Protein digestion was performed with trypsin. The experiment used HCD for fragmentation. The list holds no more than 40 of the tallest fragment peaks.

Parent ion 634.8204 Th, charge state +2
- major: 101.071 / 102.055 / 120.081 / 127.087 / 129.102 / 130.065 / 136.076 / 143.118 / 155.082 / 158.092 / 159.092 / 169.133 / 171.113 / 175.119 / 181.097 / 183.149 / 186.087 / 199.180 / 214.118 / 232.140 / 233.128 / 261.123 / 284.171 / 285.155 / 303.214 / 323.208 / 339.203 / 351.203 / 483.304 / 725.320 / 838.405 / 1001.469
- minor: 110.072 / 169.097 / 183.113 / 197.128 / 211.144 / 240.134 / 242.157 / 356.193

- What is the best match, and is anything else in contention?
  GIPYLNTYDGR 99%

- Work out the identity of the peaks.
  136.08: imm. Y; 143.12: a(2); 158.09: y(1)-NH3; 171.11: b(2); 175.12: y(1); 232.14: y(2); 725.32: y(6); 838.41: y(7); 1001.47: y(8)

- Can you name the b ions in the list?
  b2.

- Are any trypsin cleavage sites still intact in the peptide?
  None.